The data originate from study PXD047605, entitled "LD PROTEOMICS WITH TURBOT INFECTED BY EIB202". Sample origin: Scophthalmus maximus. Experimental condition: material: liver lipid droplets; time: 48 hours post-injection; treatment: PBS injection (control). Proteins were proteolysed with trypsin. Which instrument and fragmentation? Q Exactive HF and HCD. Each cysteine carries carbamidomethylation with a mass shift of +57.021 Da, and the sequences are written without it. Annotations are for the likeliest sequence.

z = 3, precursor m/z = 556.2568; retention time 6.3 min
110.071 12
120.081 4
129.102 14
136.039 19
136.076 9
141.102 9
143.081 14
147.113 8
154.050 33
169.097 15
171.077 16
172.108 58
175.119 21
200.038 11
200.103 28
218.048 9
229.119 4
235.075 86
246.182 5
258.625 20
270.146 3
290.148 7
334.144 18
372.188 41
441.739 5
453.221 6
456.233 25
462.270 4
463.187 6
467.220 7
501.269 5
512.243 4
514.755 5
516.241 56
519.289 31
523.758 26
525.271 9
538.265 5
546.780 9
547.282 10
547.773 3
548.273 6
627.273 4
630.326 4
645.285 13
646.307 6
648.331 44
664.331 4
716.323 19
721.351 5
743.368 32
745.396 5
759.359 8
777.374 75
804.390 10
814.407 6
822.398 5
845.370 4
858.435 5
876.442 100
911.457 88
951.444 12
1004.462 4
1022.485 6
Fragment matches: y1 +R at 175.119, y2 +D at 290.148, y4 +PE at 516.241, y4++ at 258.625, y5 +E at 645.285, y6 +A at 716.323, y7 +E at 845.370, b5 at 501.269, b6 +Y at 664.331, b7 +G at 721.351, b8 +T at 822.398, b9 +E at 951.444, b10 +A at 1022.485, y5-H2O at 627.273, b8-H2O at 804.390, b9-H2O++ at 467.220, b10-H2O at 1004.462, imm. Y at 136.076
Plausible peptides:
1. KVN[+0.9840]GTYGTEAEPEDR | 0.95
PTMs: deamidation on N3 | Formula: C69H107N19O29 | Precursor error: +0.2 ppm | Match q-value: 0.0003 | Observed mass: 1665.749 Da | Order not fixed by the main ion series: K1-T5, P12-E13